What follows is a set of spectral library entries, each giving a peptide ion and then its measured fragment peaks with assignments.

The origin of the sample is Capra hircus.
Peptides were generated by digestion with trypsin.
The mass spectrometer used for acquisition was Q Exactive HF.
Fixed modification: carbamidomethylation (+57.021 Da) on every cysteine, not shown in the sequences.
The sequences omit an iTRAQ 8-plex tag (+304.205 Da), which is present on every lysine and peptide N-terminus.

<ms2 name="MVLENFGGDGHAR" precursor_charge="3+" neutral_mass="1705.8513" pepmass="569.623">
<mz_array>102.0548 104.0526 110.0712 136.0757 139.0863 141.0907 145.1003 147.1086 153.1079 175.1187 195.0876 226.0822 234.1237 243.1336 246.1563 305.2083 383.2158 396.1631 408.2538 423.2103 424.1539 435.2488 436.2492 440.2364 495.1942 507.3221 534.3207 535.3173 555.2626 612.2842 620.4085 648.4018 652.2815 669.3059 777.4438 816.3736 891.4874 913.3929 930.4161 1042.4349</mz_array>
<intensity_array>23.4 4.1 15.4 5.5 4.6 4.0 4.6 7.1 5.6 20.2 8.3 5.3 4.7 5.5 8.8 10.7 4.4 6.6 12.8 5.3 4.5 6.6 100.0 49.3 4.1 16.2 4.5 70.8 5.1 14.7 4.2 23.9 5.6 46.5 14.6 13.3 9.1 5.1 9.6 5.4</intensity_array>
<ion>"imm(E)" "imm(M)" "imm(H)" "" "" "" "" "" "" "y1" "int GH" "" "" "int LE" "y2" "" "y3" "" "a1" "y4-17" "" "" "b1" "y4" "" "a2" "" "b2" "y5" "y6" "a3" "b3" "y7-17" "y7" "b4" "y8" "b5" "y9-17" "y9" "y10-17"</ion>
</ms2>
Confidence in the match: near certain, 99%

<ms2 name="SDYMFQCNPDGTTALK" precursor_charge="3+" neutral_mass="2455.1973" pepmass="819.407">
<mz_array>101.0710 104.0528 133.0431 136.0758 141.0931 143.1109 145.1004 147.1092 163.1113 165.1028 175.1189 185.0923 198.0880 201.1824 203.1835 205.1907 213.0872 219.1937 221.1940 223.2006 270.1095 275.0818 276.1346 305.2093 353.1463 392.2400 426.7710 451.3150 507.2691 564.3998 635.4349 642.3389 670.3314 736.4824 773.3806 801.3726 894.5533 920.4402 948.4375 1076.5044</mz_array>
<intensity_array>17.5 18.0 25.4 18.9 10.6 12.4 18.8 25.3 10.8 9.5 10.0 14.6 9.5 43.3 27.2 15.1 23.3 31.6 18.6 11.3 19.5 14.7 18.4 14.4 12.0 16.4 13.6 63.5 84.1 38.6 22.9 20.5 82.8 17.5 19.4 100.0 14.6 15.4 31.8 20.8</intensity_array>
<ion>"imm(Q)" "imm(M)" "imm(C(cam))" "imm(Y)" "" "" "" "" "" "" "" "int PD-28" "" "" "" "" "int PD" "" "" "" "int PDG" "int CN" "int FQ" "whole tag" "" "b1" "" "y1" "b2" "y2" "y3" "a3" "b3" "y4" "a4" "b4" "y6" "a5" "b5" "b6"</ion>
</ms2>
Confidence in the match: near certain, 99%